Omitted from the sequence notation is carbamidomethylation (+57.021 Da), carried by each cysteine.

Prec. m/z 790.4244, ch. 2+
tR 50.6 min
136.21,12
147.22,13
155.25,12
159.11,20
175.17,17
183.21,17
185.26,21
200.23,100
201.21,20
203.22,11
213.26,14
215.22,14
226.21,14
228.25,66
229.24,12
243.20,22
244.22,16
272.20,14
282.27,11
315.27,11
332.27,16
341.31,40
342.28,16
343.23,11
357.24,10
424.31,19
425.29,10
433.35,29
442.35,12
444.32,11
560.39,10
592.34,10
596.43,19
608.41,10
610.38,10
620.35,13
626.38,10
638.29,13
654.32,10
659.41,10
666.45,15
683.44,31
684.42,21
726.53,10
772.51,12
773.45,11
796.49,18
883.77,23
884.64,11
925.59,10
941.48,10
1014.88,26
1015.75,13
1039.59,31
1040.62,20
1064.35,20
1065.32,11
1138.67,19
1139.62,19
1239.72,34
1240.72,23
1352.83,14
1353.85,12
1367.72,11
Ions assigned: y1 +K = 147.22, y3 +NA = 332.27, y4 +T = 433.35, y5 +Y = 596.43, y6 +S = 683.44, y7 +L = 796.49, y8 +E = 925.59, y9 +N = 1039.59, y10 +V = 1138.67, y11 +T = 1239.72, y12 +L = 1352.83, b2 +NL = 228.25, b3 +L = 341.31, b4 +T = 442.35, y3-17 = 315.27, b4-18 = 424.31, a2 = 200.23, Imm-Y = 136.21, y9 13C = 1040.62, y11 13C = 1240.72, y12 13C = 1353.85
Putative peptide: NLLTVNELSYTNAK (0.99)
Mods: none
Molecular formula: C69H114N18O24
Theoretical neutral mass: 1578.8253 Da
Precursor mass error: +5.6 ppm
Cleavages seen: 11 of 13
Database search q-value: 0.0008
Taxon: Trypanosoma brucei

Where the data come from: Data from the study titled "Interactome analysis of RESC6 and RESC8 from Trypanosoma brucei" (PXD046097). The biological material was derived from Trypanosoma brucei. Conditions of this sample: strain: procyclic form 29-13; material: mitochondrial extract; extract: streptavidin pulldown of biotinylated proteins; genotype: RESC8-TurboID, RESC14 RNAi. Peptides were produced with trypsin as the protease. Acquired on Orbitrap Fusion Lumos with HCD. Fragment tolerance: 0.5 m/z.